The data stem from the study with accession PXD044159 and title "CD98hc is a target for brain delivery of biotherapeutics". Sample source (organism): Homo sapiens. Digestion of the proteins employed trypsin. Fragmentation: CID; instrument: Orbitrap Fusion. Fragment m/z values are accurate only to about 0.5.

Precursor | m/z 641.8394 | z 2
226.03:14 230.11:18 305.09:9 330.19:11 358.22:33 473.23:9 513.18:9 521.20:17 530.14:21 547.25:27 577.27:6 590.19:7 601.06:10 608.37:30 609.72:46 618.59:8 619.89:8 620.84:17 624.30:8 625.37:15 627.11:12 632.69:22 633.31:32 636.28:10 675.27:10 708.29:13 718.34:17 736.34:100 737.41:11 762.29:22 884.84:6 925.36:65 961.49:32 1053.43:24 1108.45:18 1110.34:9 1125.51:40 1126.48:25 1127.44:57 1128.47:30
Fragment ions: 305.09 [y2-NH3]; 330.19 [a1]; 358.22 [b1]; 521.20 [b2]; 530.14 [y4-NH3]; 547.25 [y4]; 590.19 [b3-H2O]; 608.37 [b3]; 632.69 [prec-H2O^2]; 675.27 [y5]; 718.34 [b4-H2O]; 736.34 [b4]; 737.41 [b4 13C]; 762.29 [y6]; 925.36 [y7]; 961.49 [b6]; 1108.45 [b7]
Proposed peptides: {"(+229.16)-QYSQPQFR": "firm"}
PTMs: a TMT 6/10/11-plex tag on the N-terminus; Molecular formula: C55[13C]4H88N15[15N]O16; Precursor error: -2.0 ppm; Intensity explained: 52%; Backbone bonds with an ion: 6 of 7; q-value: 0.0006; Source protein: Tissue-type plasminogen activator (PLAT, P00750); Order not shown by the fragments: P5-Q6